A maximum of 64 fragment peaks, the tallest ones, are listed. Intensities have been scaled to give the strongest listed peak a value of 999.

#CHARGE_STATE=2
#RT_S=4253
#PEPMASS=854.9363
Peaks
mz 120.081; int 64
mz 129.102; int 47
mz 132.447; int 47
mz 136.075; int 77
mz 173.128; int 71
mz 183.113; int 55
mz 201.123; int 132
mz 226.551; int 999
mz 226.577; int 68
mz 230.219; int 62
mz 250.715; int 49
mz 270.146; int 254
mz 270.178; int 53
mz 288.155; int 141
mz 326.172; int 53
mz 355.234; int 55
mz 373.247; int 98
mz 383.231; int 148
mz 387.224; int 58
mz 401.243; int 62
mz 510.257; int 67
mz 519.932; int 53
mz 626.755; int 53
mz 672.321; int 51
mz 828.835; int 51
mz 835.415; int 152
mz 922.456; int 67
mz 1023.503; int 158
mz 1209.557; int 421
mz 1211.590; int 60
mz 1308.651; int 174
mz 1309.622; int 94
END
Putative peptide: LSSIVGETSPLDESFK
How sure: possible, 50%
Could also be: LSSLVGETSPLDESFK [possible, 50%]
Measured neutral mass: 1707.858 Da
Marked peaks for the first candidate: [(1209.557, "y11"), (270.146, "b3-18"), (1308.651, "y12"), (1023.503, "y9"), (835.415, "y7"), (383.231, "b4-18"), (288.155, "b3"), (201.123, "b2"), (373.247, "a4"), (173.128, "a2"), (510.257, "y4"), (922.456, "y8"), (120.081, "imm(F)"), (401.243, "b4"), (387.224, "int. SSIV"), (183.113, "b2-18"), (326.172, "int. PLD"), (129.102, "y1-18")]

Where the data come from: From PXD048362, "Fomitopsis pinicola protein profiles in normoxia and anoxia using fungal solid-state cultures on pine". Taxonomy: Fomitopsis pinicola. Peptides were generated by digestion with trypsin. These spectra were measured on Orbitrap Exploris 480.